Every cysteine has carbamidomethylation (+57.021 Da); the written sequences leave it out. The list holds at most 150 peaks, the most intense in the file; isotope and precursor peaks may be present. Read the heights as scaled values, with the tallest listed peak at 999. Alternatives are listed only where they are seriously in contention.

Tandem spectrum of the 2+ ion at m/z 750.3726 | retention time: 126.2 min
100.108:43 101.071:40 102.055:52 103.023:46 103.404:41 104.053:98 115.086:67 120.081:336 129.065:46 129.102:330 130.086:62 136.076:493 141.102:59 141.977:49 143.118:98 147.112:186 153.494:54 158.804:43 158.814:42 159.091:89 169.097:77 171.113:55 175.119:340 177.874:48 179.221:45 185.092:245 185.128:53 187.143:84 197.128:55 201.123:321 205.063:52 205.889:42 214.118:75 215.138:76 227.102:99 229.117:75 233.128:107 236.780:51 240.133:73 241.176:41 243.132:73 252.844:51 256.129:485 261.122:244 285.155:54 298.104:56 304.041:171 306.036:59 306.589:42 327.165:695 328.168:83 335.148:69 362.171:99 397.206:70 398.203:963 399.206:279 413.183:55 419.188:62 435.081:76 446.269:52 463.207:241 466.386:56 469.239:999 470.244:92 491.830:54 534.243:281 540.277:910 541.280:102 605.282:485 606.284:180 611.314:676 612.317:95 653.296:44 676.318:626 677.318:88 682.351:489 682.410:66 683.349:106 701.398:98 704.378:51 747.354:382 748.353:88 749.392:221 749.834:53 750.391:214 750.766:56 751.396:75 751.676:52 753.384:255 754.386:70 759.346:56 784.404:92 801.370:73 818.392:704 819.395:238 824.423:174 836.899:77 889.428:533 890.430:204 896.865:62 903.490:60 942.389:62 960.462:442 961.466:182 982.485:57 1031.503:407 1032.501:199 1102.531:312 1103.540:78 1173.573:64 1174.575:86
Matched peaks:
175.12 → y1
335.15 → y2
463.21 → y3
534.24 → y4
605.28 → y5
676.32 → y6
747.35 → y7
818.39 → y8
889.43 → y9
960.46 → y10
1031.50 → y11
1102.53 → y12
1173.57 → y13
185.09 → b2
256.13 → b3
327.17 → b4
398.20 → b5
469.24 → b6
540.28 → b7
611.31 → b8
682.35 → b9
753.38 → b10
824.42 → b11
801.37 → y8-NH3
214.12 → internal AAA
285.16 → internal AAAA
101.07 → immonium Q
328.17 → b4 13C
399.21 → b5 13C
470.24 → b6 13C
541.28 → b7 13C
606.28 → y5 13C
612.32 → b8 13C
677.32 → y6 13C
683.35 → b9 13C
748.35 → y7 13C
754.39 → b10 13C
819.40 → y8 13C
890.43 → y9 13C
961.47 → y10 13C
1032.50 → y11 13C
1103.54 → y12 13C
1174.58 → y13 13C
Candidate peptides:
  [Acetyl]-AAAAAAAAAAAAAAQCR, probability 0.99
PTMs: acetylation on the N-terminus; Formula: C60H102N22O21S; Precursor error: -0.3 ppm; Explained intensity: 68%; Bond coverage: 15 of 16; Organism: Homo sapiens; Neutral mass: 1498.731 Da

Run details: The analysed material came from Homo sapiens. Sample details: method: strong cation exchange fractionation; extract: strong cation exchange peptide fraction; fraction: SCX fraction 3. Spectra were acquired by HCD fragmentation.